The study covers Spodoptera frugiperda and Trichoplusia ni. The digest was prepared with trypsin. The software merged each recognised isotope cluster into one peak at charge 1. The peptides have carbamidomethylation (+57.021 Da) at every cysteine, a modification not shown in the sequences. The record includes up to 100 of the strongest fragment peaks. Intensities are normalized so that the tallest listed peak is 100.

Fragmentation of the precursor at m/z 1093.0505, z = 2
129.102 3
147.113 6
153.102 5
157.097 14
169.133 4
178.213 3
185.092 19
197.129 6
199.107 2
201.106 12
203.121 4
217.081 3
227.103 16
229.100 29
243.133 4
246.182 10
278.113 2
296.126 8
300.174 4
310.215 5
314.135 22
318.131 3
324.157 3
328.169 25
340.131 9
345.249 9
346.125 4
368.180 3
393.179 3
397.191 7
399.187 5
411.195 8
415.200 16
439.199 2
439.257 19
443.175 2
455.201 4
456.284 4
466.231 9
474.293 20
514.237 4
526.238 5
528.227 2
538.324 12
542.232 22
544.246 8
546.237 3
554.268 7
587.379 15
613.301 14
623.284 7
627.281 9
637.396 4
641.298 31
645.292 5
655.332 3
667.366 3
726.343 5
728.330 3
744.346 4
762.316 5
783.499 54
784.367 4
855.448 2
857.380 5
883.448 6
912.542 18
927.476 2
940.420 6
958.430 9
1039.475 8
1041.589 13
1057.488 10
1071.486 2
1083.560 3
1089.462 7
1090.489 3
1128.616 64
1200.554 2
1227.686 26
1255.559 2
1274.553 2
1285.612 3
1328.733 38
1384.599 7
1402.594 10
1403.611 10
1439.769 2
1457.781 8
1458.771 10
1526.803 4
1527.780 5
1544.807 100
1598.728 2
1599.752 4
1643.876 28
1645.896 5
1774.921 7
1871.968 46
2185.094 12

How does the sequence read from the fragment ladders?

Converting the precursor at m/z 1093.0505 (2+) to neutral mass gives 2184.086 Da.

y ions in order from the C-terminus, measured from water plus a proton (19.018):
y1 147.113: +128.095 = K
y2 246.182: +99.069 = V
y3 345.249: +99.067 = V
y4 474.293: +129.044 = E
y5 587.379: +113.086 = L/I
y7 783.499: +196.120 = a gap (could be P + V, in either order)
y8 912.542: +129.043 = E
y9 1041.589: +129.047 = E
y10 1128.616: +87.027 = S
y11 1227.686: +99.070 = V
y12 1328.733: +101.047 = T
y13 1457.781: +129.048 = E
y14 1544.807: +87.026 = S
y15 1643.876: +99.069 = V
y16 1774.921: +131.045 = M
y17 1871.968: +97.047 = P
MH+ minus the last y ion: 313.13 = unidentified residues

b ladder, starting at 1.007 for a proton, read from the N-terminus:
b2 185.092: +184.085 = a gap (could be P + S, in either order)
b3 314.135: +129.043 = E
b5 542.232: +228.097 = a gap (could be D + L/I, or E + V, or M + P, or N + N, in either order)
b6 641.298: +99.066 = V
b7 728.330: +87.032 = S
b8 857.380: +129.050 = E
b10 1057.488: +200.108 = a gap (could be L/I + S, or T + V, in either order)
b? 1598.728: +541.240 = unidentified residues

So far the sequence reads (184.085 Da)EPMVSETVSEE(196.120 Da)LEVVK, with masses in place of the unread parts. I and L are not distinguished.

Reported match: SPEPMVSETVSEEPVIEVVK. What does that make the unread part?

184.085 Da is SP, whose residues add up to 184.085.
196.120 Da is PV, whose residues add up to 196.121.
Its calculated mass is 2184.087 Da, and the precursor gives 2184.086.

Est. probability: 0.99
Ion assignments: 1544.807 is y14+, 1128.616 is y10+, 783.499 is y7+, 1871.968 is y17+, 1328.733 is y12+, 641.298 is b6+, 229.100 is int. PM, 1643.876 is y15+, 1227.686 is y11+, 328.169 is int. PMV, 542.232 is b5+, 314.135 is b3+, 474.293 is y4+, 185.092 is b2+, 439.257 is int. EPVI, 912.542 is y8+, 227.103 is int. PE, 415.200 is int. PMVS, 587.379 is y5+, 613.301 is a6+, 157.097 is a2+, 1041.589 is y9+, 2185.094 is prec+, 538.324 is int. PVIEV, 201.106 is int. PM-CO, 246.182 is y2+, 1057.488 is b10+, 345.249 is y3+, 1457.781 is y13+, 1039.475 is b10-H2O+, 544.246 is int. PMVSE, 296.126 is b3-H2O+, 554.268 is int. PEPMV, 1774.921 is y16+, 623.284 is b6-H2O+, 1384.599 is b13-H2O+, 147.113 is y1+, 197.129 is int. PV, 310.215 is int. PVI, 645.292 is int. PMVSET, 1527.780 is y14-NH3+, 857.380 is b8+, 514.237 is a5+, 169.133 is int. PV-CO, 1526.803 is y14-H2O+, 346.125 is int. SEE, 243.133 is int. IE, 637.396 is int. PVIEVV, 456.284 is y4-H2O+, 324.157 is int. PEP, 318.131 is int. SET, 393.179 is b4-H2O+, 217.081 is int. SE, 728.330 is b7+, 129.102 is y1-H2O+, 1255.559 is b12-H2O+, 443.175 is int. SEEP, 1598.728 is b15+, 1439.769 is y13-H2O+, 927.476 is y17-H2O++, 199.107 is int. PE-CO